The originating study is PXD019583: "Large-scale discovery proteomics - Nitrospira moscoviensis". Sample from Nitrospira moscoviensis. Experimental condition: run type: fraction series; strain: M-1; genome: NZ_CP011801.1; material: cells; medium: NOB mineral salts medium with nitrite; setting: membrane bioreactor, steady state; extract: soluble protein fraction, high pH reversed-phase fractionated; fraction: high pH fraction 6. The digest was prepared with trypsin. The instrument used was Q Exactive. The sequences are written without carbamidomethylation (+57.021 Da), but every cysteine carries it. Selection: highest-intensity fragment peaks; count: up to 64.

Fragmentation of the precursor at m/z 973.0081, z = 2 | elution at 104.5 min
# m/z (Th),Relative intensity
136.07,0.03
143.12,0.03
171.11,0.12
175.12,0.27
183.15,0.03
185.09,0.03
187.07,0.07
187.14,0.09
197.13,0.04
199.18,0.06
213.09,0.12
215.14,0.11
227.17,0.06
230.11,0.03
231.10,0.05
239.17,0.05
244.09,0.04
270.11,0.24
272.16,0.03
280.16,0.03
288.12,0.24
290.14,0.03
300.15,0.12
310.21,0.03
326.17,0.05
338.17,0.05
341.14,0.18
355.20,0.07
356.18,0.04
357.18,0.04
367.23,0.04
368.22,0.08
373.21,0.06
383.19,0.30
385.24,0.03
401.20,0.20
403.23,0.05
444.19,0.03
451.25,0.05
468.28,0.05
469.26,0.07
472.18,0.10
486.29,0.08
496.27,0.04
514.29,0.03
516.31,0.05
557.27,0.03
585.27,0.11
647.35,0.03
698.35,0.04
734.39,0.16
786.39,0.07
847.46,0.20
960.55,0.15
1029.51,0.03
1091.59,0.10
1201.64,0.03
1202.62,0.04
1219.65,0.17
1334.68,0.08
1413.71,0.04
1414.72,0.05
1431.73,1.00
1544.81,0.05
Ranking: {"IGETLPDQMIISMILDR": 0.99}
Elemental formula: C84H145N21O27S2
Error: -2.2 ppm
Intensity explained: 86%
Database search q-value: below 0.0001
Protein match: Sortilin N-terminal domain-containing protein (NITMOv2_0612, A0A0K2G7W5)
Residues whose order the peaks leave open: I1-G2
Ion assignments: 1431.73 is y_12, 383.19 is b_4-H2O, 175.12 is y_1, 288.12 is internal-GET, 270.11 is internal-GET-H2O, 401.20 is b_4, 847.46 is y_7, 341.14 is internal-PDQ, 1219.65 is y_10, 734.39 is y_6, 960.55 is y_8, 300.15 is b_3, 213.09 is internal-PD, 171.11 is b_2, 215.14 is internal-TL, 585.27 is internal-PDQMI, 1091.59 is y_9, 472.18 is internal-PDQM, 187.14 is internal-TL-CO, 486.29 is a_5, 1334.68 is y_11, 187.07 is internal-GE, 199.18 is internal-II-CO, 373.21 is a_4, 227.17 is internal-II, 326.17 is internal-LPD, 1414.72 is y_12-H2O isotope, 516.31 is y_4, 1544.81 is y_13, 403.23 is y_3, 231.10 is internal-ET, 698.35 is internal-PDQMII, 1202.62 is y_10-NH3, 496.27 is b_5-H2O, 244.09 is internal-DQ, 197.13 is internal-TL-H2O, 1413.71 is y_12-H2O, 272.16 is a_3, 290.14 is y_2, 647.35 is y_5, 514.29 is b_5, 185.09 is internal-PD-CO, 1201.64 is y_10-H2O, 143.12 is a_2